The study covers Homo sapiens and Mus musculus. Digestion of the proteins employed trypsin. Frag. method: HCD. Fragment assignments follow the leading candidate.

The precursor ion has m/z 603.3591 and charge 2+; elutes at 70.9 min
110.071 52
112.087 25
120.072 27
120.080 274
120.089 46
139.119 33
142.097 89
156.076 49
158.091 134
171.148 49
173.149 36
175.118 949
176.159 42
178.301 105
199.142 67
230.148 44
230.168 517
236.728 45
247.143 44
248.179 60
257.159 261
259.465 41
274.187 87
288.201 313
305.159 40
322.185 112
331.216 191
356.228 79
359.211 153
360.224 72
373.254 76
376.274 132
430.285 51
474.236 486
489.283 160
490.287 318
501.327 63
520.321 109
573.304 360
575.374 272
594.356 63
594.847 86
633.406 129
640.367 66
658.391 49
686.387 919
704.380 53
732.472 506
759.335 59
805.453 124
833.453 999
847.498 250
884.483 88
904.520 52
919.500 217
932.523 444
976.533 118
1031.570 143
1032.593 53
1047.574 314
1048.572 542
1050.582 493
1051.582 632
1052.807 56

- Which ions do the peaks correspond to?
  112.087 [imm(R-NH3)]; 120.080 [imm(F)]; 158.091 [y1-NH3]; 171.148 [VV-CO internal]; 175.118 [y1]; 199.142 [VV internal]; 230.168 [tag ion]; 247.143 [FV internal]; 257.159 [y2-NH3]; 274.187 [y2]; 331.216 [a1]; 356.228 [y3-NH3]; 359.211 [b1]; 360.224 [VLF internal]; 373.254 [y3]; 474.236 [b2]; 520.321 [y4]; 573.304 [b3]; 594.847 [p-NH3++]; 633.406 [y5]; 658.391 [a4]; 686.387 [b4]; 732.472 [y6]; 833.453 [b5]; 847.498 [y7]; 932.523 [b6]

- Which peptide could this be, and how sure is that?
  1) (+229.16)-EDVLFVVR - very high, 99%